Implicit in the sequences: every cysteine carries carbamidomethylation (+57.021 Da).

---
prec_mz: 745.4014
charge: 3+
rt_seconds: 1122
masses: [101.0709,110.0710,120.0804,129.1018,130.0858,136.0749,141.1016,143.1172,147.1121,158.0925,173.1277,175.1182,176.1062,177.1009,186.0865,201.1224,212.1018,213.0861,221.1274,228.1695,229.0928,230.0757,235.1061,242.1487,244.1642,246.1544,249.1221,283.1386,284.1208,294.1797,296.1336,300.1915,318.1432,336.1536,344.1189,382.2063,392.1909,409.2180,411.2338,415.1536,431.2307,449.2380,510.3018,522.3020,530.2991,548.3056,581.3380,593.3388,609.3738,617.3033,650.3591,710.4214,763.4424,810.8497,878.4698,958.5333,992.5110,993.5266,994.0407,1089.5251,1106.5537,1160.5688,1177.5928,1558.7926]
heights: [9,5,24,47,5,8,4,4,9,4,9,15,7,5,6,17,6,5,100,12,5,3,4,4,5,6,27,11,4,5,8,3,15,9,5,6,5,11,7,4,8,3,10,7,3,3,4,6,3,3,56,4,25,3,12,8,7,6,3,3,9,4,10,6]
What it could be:
1. TFSIVKPNAVANNDIGAIYAR - 99%
Modifications: none
Formula: C100H160N28O30
Calculated monoisotopic mass: 2233.1855 Da
Mass error: -1.4 ppm
Share of listed intensity explained: 76%
Assignments:
- 175.1182: y1
- 246.1544: y2
- 409.2180: y3
- 522.3020: y4
- 593.3388: y5
- 650.3591: y6
- 763.4424: y7
- 878.4698: y8
- 992.5110: y9
- 1106.5537: y10
- 1177.5928: y11
- 1558.7926: y15
- 249.1221: b2
- 336.1536: b3
- 449.2380: b4
- 548.3056: b5
- 958.5333: b9
- 158.0925: y1-NH3
- 392.1909: y3-NH3
- 1089.5251: y10-NH3
- 1160.5688: y11-NH3
- 318.1432: b3-H2O
- 431.2307: b4-H2O
- 530.2991: b5-H2O
- 221.1274: a2
- 173.1277: internal SI-CO
- 186.0865: internal NA
- 201.1224: internal SI
- 212.1018: internal PN
- 228.1695: internal VK
- 229.0928: internal NN
- 230.0757: internal ND
- 235.1061: internal FS
- 242.1487: internal AVA
- 283.1386: internal PNA
- 300.1915: internal SIV
- 344.1189: internal NND
- 382.2063: internal PNAV
- 411.2338: internal KPNA
- 415.1536: internal ANND
- 120.0804: imm F
- 136.0749: imm Y

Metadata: Digest: trypsin. Mass spectrometer: Q Exactive HF. Fragmentation method: HCD.